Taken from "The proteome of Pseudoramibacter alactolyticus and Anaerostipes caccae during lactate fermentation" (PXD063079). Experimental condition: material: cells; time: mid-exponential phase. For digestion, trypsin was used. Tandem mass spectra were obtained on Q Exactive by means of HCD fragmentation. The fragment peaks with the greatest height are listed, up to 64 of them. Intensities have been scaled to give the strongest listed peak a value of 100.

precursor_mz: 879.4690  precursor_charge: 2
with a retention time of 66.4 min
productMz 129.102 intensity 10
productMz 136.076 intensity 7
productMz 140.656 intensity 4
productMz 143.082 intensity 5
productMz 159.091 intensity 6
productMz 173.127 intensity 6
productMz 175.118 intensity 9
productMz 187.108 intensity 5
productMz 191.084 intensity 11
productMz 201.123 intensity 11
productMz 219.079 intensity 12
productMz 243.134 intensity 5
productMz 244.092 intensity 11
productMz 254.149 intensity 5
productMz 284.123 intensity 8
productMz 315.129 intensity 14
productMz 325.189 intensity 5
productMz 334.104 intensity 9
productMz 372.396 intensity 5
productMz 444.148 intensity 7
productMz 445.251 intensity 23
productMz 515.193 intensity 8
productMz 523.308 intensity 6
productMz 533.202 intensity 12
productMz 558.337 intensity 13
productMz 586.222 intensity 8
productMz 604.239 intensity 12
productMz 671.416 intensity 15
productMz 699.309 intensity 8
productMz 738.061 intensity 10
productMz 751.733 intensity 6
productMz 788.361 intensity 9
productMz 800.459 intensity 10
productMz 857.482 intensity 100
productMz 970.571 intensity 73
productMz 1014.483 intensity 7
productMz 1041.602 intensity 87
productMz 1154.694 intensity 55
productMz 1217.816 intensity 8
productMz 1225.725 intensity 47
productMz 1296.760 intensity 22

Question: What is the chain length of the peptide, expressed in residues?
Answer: Its length is 18 residues.

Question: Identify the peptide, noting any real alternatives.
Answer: SMDQAALALGEIIGAAAR
ID confidence: very high, 99%

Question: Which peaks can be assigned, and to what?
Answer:
  175.12 y1+
  445.25 y5+
  558.34 y6+
  671.42 y7+
  800.46 y8+
  857.48 y9+
  970.57 y10+
  1041.60 y11+
  1154.69 y12+
  1225.73 y13+
  1296.76 y14+
  219.08 b2+
  334.10 b3+
  533.20 b5+
  604.24 b6+
  788.36 b8+
  444.15 b4-H2O+
  515.19 b5-H2O+
  586.22 b6-H2O+
  699.31 b7-H2O+
  191.08 a2+
  143.08 internal AA
  243.13 internal EI
  244.09 internal DQ
  315.13 internal DQA

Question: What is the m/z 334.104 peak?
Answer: The m/z 334.104 peak is b3+, meaning the first 3 residues (SMD), charge 1+.

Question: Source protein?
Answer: Transketolase, C-terminal domain protein (HMP0721_0061, E6MDH9, Pseudoramibacter alactolyticus), residues 82 to 99.

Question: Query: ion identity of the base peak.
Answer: m/z 857.482 corresponds to y9+, i.e. the last 9 residues (GEIIGAAAR), charge 1+.

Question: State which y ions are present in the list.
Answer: y1, y5, y6, y7, y8, y9, y10, y11, y12, y13 and y14.